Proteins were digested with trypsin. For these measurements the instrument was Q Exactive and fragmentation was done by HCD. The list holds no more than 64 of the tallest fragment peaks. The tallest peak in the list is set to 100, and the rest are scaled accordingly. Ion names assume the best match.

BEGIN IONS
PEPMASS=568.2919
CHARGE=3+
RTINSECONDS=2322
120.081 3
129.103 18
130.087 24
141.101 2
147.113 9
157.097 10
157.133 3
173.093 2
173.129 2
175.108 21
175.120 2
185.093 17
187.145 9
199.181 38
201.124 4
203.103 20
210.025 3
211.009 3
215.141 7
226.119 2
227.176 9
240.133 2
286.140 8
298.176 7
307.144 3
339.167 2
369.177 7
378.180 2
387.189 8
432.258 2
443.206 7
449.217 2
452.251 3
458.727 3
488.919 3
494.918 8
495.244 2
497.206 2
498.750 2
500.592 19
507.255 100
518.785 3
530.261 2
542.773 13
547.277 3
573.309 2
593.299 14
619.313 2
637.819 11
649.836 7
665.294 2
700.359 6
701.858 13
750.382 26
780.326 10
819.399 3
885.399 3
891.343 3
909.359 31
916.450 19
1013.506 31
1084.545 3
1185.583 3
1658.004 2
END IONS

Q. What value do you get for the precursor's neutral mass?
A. 1701.854 Da; that is (m/z − 1.00728) times 3.

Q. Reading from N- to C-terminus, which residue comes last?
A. Lysine (K)

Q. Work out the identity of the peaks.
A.
- y1, 147.11
- y3, 432.26
- y7, 819.40
- y8, 916.45
- y8^2+, 458.73
- y9, 1013.51
- y9^2+, 507.26
- y10, 1084.55
- y10^2+, 542.77
- y11, 1185.58
- y11^2+, 593.30
- y12^2+, 649.84
- y13^2+, 700.36
- b2, 203.10
- y1-18, 129.10
- y1-17, 130.09
- y9-17^2+, 498.75
- b2-18, 185.09
- b3-18, 286.14
- b4-18, 387.19
- a2, 175.11
- internal TA, 173.09
- internal TI-28, 187.15
- internal TI, 215.14
- internal PPSG, 339.17

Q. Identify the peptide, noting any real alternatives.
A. TTTTITAPPSGNEREK, 0.99

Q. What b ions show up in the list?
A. b2.